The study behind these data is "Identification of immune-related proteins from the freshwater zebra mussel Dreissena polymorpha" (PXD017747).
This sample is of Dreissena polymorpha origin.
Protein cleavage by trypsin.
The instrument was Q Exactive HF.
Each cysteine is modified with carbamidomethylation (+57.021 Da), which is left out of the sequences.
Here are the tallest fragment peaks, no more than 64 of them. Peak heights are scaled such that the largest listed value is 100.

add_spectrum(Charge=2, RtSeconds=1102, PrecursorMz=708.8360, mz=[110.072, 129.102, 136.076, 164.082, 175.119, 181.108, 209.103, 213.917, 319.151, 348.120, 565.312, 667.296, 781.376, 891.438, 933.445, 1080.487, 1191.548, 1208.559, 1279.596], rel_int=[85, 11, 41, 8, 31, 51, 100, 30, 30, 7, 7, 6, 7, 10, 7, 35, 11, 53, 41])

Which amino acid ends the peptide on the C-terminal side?
That is arginine (R).

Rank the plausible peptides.
HAQGNQSEYNLR
Conf.: high

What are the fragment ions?
110.072 imm(H), 136.076 imm(Y), 175.119 y1, 181.108 a2, 209.103 b2, 319.151 b3-H2O, 565.312 y4, 781.376 y6, 891.438 y7-H2O, 1080.487 y9, 1191.548 y10-NH3, 1208.559 y10, 1279.596 y11

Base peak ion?
Assignment for m/z 209.103: b2, i.e. the first 2 residues (HA), charge 1+.